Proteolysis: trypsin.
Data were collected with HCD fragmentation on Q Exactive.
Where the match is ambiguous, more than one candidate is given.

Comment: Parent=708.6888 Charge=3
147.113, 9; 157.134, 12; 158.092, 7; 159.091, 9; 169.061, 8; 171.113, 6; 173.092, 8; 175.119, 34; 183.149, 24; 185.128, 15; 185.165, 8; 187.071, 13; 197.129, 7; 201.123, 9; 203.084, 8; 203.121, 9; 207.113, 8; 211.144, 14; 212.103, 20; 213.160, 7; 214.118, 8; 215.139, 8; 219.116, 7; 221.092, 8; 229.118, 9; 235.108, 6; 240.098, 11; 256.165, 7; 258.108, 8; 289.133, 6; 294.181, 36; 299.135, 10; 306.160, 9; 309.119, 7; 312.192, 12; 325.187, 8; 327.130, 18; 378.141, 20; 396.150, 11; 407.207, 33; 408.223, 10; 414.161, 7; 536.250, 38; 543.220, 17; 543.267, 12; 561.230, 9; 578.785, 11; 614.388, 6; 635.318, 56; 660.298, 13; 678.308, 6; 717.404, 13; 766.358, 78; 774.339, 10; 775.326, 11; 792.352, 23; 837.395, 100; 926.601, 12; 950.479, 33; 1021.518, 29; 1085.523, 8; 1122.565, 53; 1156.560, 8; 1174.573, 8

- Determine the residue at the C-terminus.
  R = arginine.

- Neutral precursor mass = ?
  2123.045 Da, found by subtracting 1.00728 from the m/z and multiplying the difference by 3.

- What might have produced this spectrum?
  EGASSFVNPLTALAMVETMR [firm, 99%]

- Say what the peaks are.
  157.13: AL-CO internal, 158.09: y1-NH3, 169.06: b2-H2O, 173.09: TA internal, 175.12: y1, 183.15: PL-CO internal, 185.13: AL internal, 187.07: b2, 197.13: LT-H2O internal, 201.12: VE-CO internal, 203.08: AM internal, 207.11: SF-CO internal, 211.14: PL internal, 212.10: NP internal, 214.12: VN internal, 215.14: LT internal, 229.12: VE internal, 235.11: SF internal, 240.10: b3-H2O, 256.17: ALA internal, 258.11: b3, 289.13: y2-NH3, 294.18: PLT-H2O internal, 306.16: y2, 312.19: PLT internal, 325.19: NPL internal, 327.13: b4-H2O, 407.21: y3, 414.16: b5-H2O, 536.25: y4, 561.23: b6-H2O, 635.32: y5, 660.30: b7-H2O, 678.31: b7, 766.36: y6, 774.34: b8-H2O, 775.33: b8-NH3, 792.35: b8, 837.40: y7, 950.48: y8, 1021.52: y9, 1085.52: b11-H2O, 1122.57: y10, 1156.56: b12-H2O, 1174.57: b12

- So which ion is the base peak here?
  The identity of the m/z 837.395 peak is y7: the last 7 residues (AMVETMR), charge 1+.